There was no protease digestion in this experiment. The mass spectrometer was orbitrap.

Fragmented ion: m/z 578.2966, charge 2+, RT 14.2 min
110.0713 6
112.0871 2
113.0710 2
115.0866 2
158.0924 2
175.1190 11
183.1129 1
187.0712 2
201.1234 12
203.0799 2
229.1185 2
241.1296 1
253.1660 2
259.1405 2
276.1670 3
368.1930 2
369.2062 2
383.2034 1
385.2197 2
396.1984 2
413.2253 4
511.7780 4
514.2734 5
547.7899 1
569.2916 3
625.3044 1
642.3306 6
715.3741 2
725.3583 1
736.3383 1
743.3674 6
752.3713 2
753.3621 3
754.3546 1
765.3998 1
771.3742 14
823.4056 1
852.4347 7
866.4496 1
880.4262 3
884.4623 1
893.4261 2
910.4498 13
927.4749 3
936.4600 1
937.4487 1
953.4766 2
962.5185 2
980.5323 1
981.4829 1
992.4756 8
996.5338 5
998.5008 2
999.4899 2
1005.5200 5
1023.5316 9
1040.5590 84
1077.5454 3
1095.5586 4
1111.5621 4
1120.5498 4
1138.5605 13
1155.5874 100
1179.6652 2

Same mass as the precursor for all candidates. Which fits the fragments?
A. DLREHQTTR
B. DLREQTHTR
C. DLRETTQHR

Answer: B
Number of matched b and y ions: 10 for A, 12 for B and 8 for C.

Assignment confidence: very strong
Identified fragments: 110.0713 immonium H, 112.0871 immonium R-NH3, 158.0924 y1-NH3+, 175.1190 y1+, 201.1234 a2+, 229.1185 b2+, 259.1405 y2-NH3+, 276.1670 y2+, 368.1930 b3-NH3+, 385.2197 b3+, 396.1984 y3-NH3+, 413.2253 y3+, 511.7780 y8-H2O++, 514.2734 y4+, 569.2916 prec-H2O++, 715.3741 a6+, 725.3583 b6-H2O+, 743.3674 b6+, 753.3621 y6-H2O+, 754.3546 y6-NH3+, 771.3742 y6+, 852.4347 a7+, 880.4262 b7+, 910.4498 y7-NH3+, 927.4749 y7+, 953.4766 a8+, 981.4829 b8+, 1023.5316 y8-NH3+, 1040.5590 y8+, 1155.5874 prec+